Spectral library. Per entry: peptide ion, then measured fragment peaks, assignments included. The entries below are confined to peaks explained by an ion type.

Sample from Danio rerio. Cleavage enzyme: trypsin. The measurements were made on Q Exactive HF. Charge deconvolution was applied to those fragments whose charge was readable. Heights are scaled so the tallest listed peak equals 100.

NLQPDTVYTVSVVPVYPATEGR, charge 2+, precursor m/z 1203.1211
{200.140, 5}[a2]  {228.134, 4}[b2]  {232.140, 3}[y2]  {296.124, 2}[PDT-H2O internal]  {314.134, 4}[PDT internal]  {356.194, 10}[b3]
{413.203, 3}[PDTV internal]  {576.267, 3}[PDTVY internal]  {630.322, 16}[y6]  {768.382, 3}[b7]  {793.378, 9}[y7]  {972.481, 2}[y9-NH3]
{989.505, 100}[y9]  {1081.047, 2}[y20-NH3++]  {1088.574, 37}[y10]  {1187.635, 9}[y11]  {1274.675, 44}[y12]  {1373.744, 13}[y13]
{1474.799, 16}[y14]  {1637.859, 31}[y15]  {2050.049, 29}[y19]
Confidence: 0.99

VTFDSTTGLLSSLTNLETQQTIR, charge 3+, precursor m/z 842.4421
{175.120, 24}[y1]  {183.114, 6}[b2-H2O]  {199.181, 14}[LL-CO internal]  {200.140, 5}[NL-CO internal]  {201.124, 27}[b2]  {215.140, 8}[LT internal]
{216.098, 13}[TN internal]  {227.176, 11}[LL internal]  {228.136, 6}[NL internal]  {263.103, 5}[FD internal]  {288.203, 8}[y2]  {330.184, 5}[b3-H2O]
{389.255, 13}[y3]  {463.218, 6}[b4]  {517.311, 21}[y4]  {645.375, 20}[y5]  {746.418, 62}[y6]  {791.352, 5}[b8-H2O]
{857.446, 12}[y7-H2O]  {875.459, 100}[y7]  {904.437, 18}[b9-H2O]  {922.457, 21}[b9]  {988.540, 45}[y8]  {1035.525, 10}[b10]
{1085.557, 14}[y9-NH3]  {1102.584, 49}[y9]  {1104.565, 5}[b11-H2O]  {1186.597, 18}[y10-NH3]  {1203.632, 62}[y10]  {1473.753, 8}[y13-NH3]
{1490.786, 11}[y13]
Confidence: 0.99

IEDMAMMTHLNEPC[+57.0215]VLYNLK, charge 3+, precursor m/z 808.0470
{215.140, 75}[a2]  {243.134, 44}[b2]  {245.077, 6}[ED internal]  {247.076, 6}[DM internal]  {258.091, 7}[PC[+57.0215] internal]  {260.198, 10}[y2]
{318.113, 13}[DMA internal]  {357.161, 6}[PC[+57.0215]V internal]  {358.161, 58}[b3]  {374.240, 18}[y3]  {391.198, 7}[LYN internal]  {447.155, 6}[EDMA internal]
{449.153, 5}[DMAM internal]  {537.304, 29}[y4]  {650.389, 24}[y5]  {749.458, 9}[y6]  {750.379, 10}[y12++]  {909.482, 9}[y7]
{1006.539, 100}[y8]  {1032.988, 18}[y17++]  {1081.496, 6}[y18-H2O++]  {1090.506, 29}[y18++]  {1135.581, 16}[y9]  {1155.035, 14}[y19++]
{1249.625, 46}[y10]  {1362.701, 34}[y11]  {1416.600, 7}[b12]  {1499.766, 18}[y12]  {1600.808, 13}[y13]  {1731.862, 16}[y14]
{1862.891, 35}[y15]  {1933.929, 45}[y16]  {2291.019, 23}[y19-H2O]
Confidence: 0.99